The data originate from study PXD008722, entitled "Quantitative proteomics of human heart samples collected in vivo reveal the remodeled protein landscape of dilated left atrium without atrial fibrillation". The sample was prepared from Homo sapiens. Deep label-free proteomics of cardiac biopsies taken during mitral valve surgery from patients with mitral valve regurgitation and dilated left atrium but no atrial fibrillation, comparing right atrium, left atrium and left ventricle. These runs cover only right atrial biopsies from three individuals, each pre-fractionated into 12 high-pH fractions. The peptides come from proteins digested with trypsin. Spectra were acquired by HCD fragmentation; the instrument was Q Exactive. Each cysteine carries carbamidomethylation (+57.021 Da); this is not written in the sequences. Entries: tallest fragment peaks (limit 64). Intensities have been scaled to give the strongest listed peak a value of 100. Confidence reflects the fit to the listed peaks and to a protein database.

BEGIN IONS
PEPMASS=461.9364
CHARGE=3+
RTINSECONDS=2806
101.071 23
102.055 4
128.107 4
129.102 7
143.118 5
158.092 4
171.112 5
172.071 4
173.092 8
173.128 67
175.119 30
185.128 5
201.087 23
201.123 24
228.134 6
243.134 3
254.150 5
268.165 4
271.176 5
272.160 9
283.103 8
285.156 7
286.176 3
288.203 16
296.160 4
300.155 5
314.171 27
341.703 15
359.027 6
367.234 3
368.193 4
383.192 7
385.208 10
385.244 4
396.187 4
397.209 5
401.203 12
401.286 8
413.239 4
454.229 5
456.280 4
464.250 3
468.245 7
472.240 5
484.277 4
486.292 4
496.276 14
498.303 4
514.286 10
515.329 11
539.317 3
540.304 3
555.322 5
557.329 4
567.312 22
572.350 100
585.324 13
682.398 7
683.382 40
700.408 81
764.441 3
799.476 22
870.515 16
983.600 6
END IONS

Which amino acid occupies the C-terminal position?
Arginine, written R.

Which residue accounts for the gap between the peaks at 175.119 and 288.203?
Spacing 113.084 -> leucine or isoleucine (L/I), residue mass 113.084.

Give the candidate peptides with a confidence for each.
1. TVAELAVQGNLLR - 99%

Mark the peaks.
| m/z | ion |
|---|---|
| 175.119 | y1 |
| 288.203 | y2 |
| 401.286 | y3 |
| 515.329 | y4 |
| 572.350 | y5 |
| 700.408 | y6 |
| 799.476 | y7 |
| 870.515 | y8 |
| 983.600 | y9 |
| 201.123 | b2 |
| 272.160 | b3 |
| 401.203 | b4 |
| 514.286 | b5 |
| 585.324 | b6 |
| 158.092 | y1-NH3 |
| 271.176 | y2-NH3 |
| 498.303 | y4-NH3 |
| 555.322 | y5-NH3 |
| 683.382 | y6-NH3 |
| 254.150 | b3-H2O |
| 383.192 | b4-H2O |
| 496.276 | b5-H2O |
| 567.312 | b6-H2O |
| 173.128 | a2 |
| 486.292 | a5 |
| 557.329 | a6 |
| 143.118 | int. VA-CO |
| 171.112 | int. VA |
| 172.071 | int. GN |
| 173.092 | int. AE-CO |
| 185.128 | int. LA |
| 201.087 | int. AE |
| 228.134 | int. VQ |
| 243.134 | int. EL |
| 285.156 | int. VQG |
| 296.160 | int. AEL-H2O |
| 300.155 | int. VAE |
| 314.171 | int. AEL |
| 385.208 | int. AELA |
| 413.239 | int. VAEL |
| 101.071 | imm. Q |
| 102.055 | imm. E |

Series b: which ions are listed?
b2, b3, b4, b5 and b6.

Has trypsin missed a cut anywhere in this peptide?
No, none.